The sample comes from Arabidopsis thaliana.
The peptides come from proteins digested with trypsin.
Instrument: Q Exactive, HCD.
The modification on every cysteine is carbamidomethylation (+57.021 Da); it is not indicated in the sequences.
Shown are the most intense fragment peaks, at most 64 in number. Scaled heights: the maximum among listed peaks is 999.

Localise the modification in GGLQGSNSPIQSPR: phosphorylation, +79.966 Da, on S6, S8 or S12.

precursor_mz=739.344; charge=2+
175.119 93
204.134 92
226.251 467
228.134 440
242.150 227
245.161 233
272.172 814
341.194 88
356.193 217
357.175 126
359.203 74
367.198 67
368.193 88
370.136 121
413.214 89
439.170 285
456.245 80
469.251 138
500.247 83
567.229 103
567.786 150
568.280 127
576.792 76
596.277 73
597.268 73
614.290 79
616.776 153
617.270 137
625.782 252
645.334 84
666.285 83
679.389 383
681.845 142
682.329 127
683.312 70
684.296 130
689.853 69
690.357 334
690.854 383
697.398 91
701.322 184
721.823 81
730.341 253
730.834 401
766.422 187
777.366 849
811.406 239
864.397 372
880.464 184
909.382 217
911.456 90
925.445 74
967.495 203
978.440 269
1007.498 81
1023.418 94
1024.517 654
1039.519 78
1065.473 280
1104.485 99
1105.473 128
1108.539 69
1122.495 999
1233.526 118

Ion(s) y3 at 439.170, b8 at 701.322 and y6 at 777.366: match for S12, no match for S8. The observation of y3 at 439.170, y6 at 777.366 and y7 at 864.397 is consistent with S12 and inconsistent with S6. The modification is assigned to S12: GGLQGSNSPIQS[+79.9663]PR.

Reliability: 0.99
Identified fragments: 1122.495 y10; 777.366 y6; 272.172 y2; 1024.517 y10-98; 228.134 b3; 730.834 prec-17^2; 679.389 y6-98; 690.854 prec-98^2 iso1; 864.397 y7; 690.357 prec-98^2; 439.170 y3; 1065.473 y9; 978.440 y8; 730.341 prec-18^2; 625.782 y11^2; 242.150 int(LQ); 356.193 b4; 967.495 y9-98; 766.422 y7-98; 880.464 y8-98; 701.322 b8; 616.776 y11-18^2; 469.251 y4-98; 617.270 y11-17^2; 684.296 b8-17; 1105.473 y10-17; 1233.526 y11-17; 567.229 y4; 1104.485 y10-18; 175.119 y1; 911.456 b10; 413.214 b5; 341.194 y3-98; 500.247 b6; 614.290 b7; 1039.519 b11; 576.792 y11-98^2; 596.277 b7-18; 597.268 b7-17; 683.312 b8-18; 1108.539 b12-98